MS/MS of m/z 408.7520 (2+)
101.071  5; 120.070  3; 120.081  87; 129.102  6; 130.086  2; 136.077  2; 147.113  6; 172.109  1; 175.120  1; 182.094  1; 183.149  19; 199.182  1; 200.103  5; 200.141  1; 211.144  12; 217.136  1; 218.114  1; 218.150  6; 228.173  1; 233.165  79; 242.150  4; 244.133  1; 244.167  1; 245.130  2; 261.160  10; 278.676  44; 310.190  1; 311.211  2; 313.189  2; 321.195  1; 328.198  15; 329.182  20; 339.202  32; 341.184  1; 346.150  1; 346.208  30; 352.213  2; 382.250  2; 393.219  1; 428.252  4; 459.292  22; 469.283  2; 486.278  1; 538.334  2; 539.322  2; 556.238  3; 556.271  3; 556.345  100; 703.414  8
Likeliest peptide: LFPIQAK
Confidence in the match: almost certain
Elemental formula: C40H65N9O9 | Intensity explained: 93% | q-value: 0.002 | Measured neutral mass: 815.489 Da | Specificity: one end was not made by the enzyme | Order taken from the database: none
Peak annotations:
- 101.071: Imm-Q
- 120.081: Imm-F
- 129.102: y1-H2O
- 130.086: y1-NH3
- 147.113: y1
- 172.109: internal QA-CO
- 183.149: internal PI-CO
- 200.103: internal QA
- 200.141: y2-H2O
- 211.144: internal PI
- 218.150: y2
- 233.165: a2
- 242.150: internal IQ
- 245.130: internal FP
- 261.160: b2
- 278.676: y5++
- 313.189: internal IQA
- 328.198: y3-H2O
- 329.182: y3-NH3
- 339.202: internal PIQ
- 346.208: y3
- 352.213: y6++
- 459.292: y4
- 539.322: y5-NH3
- 556.345: y5
- 703.414: y6

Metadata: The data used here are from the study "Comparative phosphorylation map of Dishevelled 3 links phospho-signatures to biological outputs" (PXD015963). Organism: Homo sapiens. Recorded for this sample: strain: HEK293T; material: cells, anti-FLAG immunoprecipitate (DVL3 gel band); genotype: FLAG-DVL3 overexpression; treatment: control (empty vector pcDNA3); extract: unenriched digest. Digestion of the proteins employed trypsin. Instrument and fragmentation method: LTQ Orbitrap Elite, HCD.